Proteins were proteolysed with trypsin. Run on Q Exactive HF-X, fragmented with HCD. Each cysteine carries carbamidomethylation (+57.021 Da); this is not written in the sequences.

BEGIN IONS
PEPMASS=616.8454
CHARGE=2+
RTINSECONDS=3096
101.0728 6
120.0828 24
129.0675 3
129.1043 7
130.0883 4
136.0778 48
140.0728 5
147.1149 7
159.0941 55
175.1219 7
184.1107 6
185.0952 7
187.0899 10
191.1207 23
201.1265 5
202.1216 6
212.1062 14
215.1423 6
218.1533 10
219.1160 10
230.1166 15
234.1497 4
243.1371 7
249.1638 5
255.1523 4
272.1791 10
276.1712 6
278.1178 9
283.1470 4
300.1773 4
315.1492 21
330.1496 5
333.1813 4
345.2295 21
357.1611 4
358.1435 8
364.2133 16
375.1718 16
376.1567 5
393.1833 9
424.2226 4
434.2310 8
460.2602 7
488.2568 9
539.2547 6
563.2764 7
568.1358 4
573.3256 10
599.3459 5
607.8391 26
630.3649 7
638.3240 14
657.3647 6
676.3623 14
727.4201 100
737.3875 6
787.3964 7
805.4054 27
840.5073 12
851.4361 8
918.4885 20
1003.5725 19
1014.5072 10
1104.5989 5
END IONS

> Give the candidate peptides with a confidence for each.
QTYLPGLDGIR
Confidence: 0.99

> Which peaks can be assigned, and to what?
y7 727.42
imm. Y 136.08
precursor-H2O++ 607.84
y3 345.23
y9 1003.57
y7++ 364.21
b3-H2O 375.17
b2 230.12
b2-H2O 212.11
y8 840.51
b3 393.18
b4-H2O 488.26
y4 460.26
y1 175.12
y6 630.36
a1 101.07
a2 202.12
b3-NH3 376.16
Likely also present: GAWLELETDAK, 2+, precursor 616.82. Ions: b2 129.07, y1 147.11, y2 218.15, b3 315.15, y3 333.18, y4 434.23, y5 563.28, y6 676.36, y7 805.41, y8 918.49